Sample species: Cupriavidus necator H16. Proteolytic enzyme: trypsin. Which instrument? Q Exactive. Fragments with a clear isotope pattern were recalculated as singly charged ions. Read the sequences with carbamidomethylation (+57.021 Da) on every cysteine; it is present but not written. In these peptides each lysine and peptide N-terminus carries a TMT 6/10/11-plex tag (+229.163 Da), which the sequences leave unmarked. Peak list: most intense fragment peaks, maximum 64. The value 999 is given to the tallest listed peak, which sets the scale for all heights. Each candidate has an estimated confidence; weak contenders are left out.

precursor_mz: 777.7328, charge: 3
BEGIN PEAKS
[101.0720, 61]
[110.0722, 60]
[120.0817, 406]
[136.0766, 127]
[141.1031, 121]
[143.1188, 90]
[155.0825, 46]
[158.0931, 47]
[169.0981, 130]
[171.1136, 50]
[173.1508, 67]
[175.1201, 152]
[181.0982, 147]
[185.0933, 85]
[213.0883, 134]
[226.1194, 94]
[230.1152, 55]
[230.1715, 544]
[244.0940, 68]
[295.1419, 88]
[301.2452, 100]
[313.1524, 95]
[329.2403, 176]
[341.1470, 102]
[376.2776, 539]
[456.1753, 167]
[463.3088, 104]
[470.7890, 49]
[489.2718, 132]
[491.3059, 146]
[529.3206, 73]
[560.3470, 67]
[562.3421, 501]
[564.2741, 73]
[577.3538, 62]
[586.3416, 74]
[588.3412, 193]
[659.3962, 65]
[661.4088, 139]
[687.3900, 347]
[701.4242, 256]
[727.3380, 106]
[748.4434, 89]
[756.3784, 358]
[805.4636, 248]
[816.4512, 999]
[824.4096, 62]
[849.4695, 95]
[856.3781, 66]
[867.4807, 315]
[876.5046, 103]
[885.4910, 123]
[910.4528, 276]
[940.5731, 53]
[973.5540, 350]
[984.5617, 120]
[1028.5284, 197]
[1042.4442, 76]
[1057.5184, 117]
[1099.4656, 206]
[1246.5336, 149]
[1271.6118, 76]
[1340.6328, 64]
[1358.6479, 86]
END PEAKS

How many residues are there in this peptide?
A total of 18 residues.

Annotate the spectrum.
376.2776 y1+ +K; 491.3059 y2+ +D; 562.3421 y3+ +A; 661.4088 y4+ +V; 748.4434 y5+ +S; 805.4636 y6+ +G; 876.5046 y7+ +A; 973.5540 y8+ +P; 329.2403 b1+ +V; 489.2718 b2+ +C; 588.3412 b3+ +V; 701.4242 b4+ +L; 816.4512 b5+ +D; 1028.5284 b7+ +PD; 1271.6118 b9+ +QD; 1358.6479 b10+ +S; 1340.6328 b10-H2O+; 301.2452 a1+; 560.3470 a3+; 141.1031 int. PA-CO; 143.1188 int. VA-CO; 169.0981 int. PA; 171.1136 int. VA; 185.0933 int. SP; 213.0883 int. DP; 226.1194 int. PAG; 244.0940 int. DQ; 313.1524 int. SPAG; 341.1470 int. PDQ; 456.1753 int. DPDQ; 101.0720 imm(Q); 230.1715 whole tag

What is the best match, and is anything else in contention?
VCVLDPDQDSPAGSVADK
Assignment confidence: almost certain, 99%

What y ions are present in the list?
y1, y2, y3, y4, y5, y6, y7 and y8.

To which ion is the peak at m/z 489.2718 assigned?
m/z 489.2718 is assigned as b2+, that is, the first 2 residues (VC), charge 1+.